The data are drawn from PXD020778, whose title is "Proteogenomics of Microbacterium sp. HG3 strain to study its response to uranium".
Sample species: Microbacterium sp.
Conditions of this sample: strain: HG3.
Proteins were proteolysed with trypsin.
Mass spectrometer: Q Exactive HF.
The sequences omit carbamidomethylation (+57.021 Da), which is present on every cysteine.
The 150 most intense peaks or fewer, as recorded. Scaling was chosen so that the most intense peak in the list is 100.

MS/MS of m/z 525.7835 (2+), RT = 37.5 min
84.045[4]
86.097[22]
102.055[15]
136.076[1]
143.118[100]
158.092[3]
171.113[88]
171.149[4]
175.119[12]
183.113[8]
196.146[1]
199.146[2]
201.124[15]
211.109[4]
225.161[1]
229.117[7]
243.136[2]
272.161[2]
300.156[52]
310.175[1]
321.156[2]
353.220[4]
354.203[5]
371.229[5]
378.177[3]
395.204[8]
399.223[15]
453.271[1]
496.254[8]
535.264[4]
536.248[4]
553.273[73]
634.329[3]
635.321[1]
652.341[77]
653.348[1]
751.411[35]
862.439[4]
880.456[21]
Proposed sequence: GLEVVGTGYR
Reliability: 0.99
Precursor mass error: +1.8 ppm | Share of listed intensity explained: 96% | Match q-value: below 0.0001
Peak annotations: 175.119 y1 +R, 395.204 y3 +GY, 496.254 y4 +T, 553.273 y5 +G, 652.341 y6 +V, 751.411 y7 +V, 880.456 y8 +E, 171.113 b2 +GL, 300.156 b3 +E, 399.223 b4 +V, 158.092 y1-NH3, 321.156 y2-NH3, 378.177 y3-NH3, 535.264 y5-H2O, 536.248 y5-NH3, 634.329 y6-H2O, 635.321 y6-NH3, 862.439 y8-H2O, 143.118 a2, 272.161 a3, 371.229 a4, 171.149 internal VV-CO, 199.146 internal VV, 201.124 internal EV-CO, 211.109 internal EV-H2O, 229.117 internal EV, 243.136 internal LE, 84.045 E-H2O immonium, 86.097 L/I immonium, 102.055 E immonium, 136.076 Y immonium, 653.348 y6 13C